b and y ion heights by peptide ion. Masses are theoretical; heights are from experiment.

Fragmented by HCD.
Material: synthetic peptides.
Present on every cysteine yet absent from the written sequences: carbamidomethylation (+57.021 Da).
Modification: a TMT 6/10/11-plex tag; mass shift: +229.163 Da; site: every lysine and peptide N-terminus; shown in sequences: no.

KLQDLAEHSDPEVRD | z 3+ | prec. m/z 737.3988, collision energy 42
134.045 ... 100 "y1"
290.146 ... 500 "y2"
294.218 ... 900 "b1++"
350.760 ... 500 "b2++"
389.214 ... 4800 "y3"
414.789 ... 800 "b3++"
472.302 ... 10000 "b4++"
477.717 ... 100 "y8++"
528.845 ... 1899 "b5++"
564.363 ... 1500 "b6++"
587.428 ... 1500 "b1"
615.310 ... 10000 "y5"
628.884 ... 1700 "b7++"
697.414 ... 200 "b8++"
700.512 ... 300 "b2"
730.337 ... 200 "y6"
740.930 ... 100 "b9++"
798.443 ... 500 "b10++"
817.369 ... 400 "y7"
828.571 ... 300 "b3"
943.598 ... 2000 "b4"
954.428 ... 300 "y8"
1056.682 ... 500 "b5"
1127.719 ... 400 "b6"
1154.507 ... 100 "y10"
1256.761 ... 500 "b7"
1267.591 ... 100 "y11"

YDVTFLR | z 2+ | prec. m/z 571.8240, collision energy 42
175.119 ... 10000 "y1"
288.203 ... 800 "y2"
393.234 ... 2100 "b1"
435.271 ... 700 "y3"
508.260 ... 9399 "b2"
536.319 ... 700 "y4"
607.329 ... 3101 "b3"
635.388 ... 4399 "y5"
708.377 ... 4299 "b4"
750.414 ... 1000 "y6"
855.445 ... 1200 "b5"
968.529 ... 500 "b6"

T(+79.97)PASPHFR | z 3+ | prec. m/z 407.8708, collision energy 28
175.119 ... 1801 "y1"
230.127 ... 3201 "y3++"
278.653 ... 10000 "y4++"
322.187 ... 3000 "y2"
406.214 ... 2100 "y7++"
411.184 ... 7002 "b1"
450.713 ... 400 "b6++"
459.246 ... 5298 "y3"
508.237 ... 2600 "b2"
556.299 ... 9302 "y4"
579.274 ... 3101 "b3"
643.331 ... 4099 "y5"
714.368 ... 900 "y6"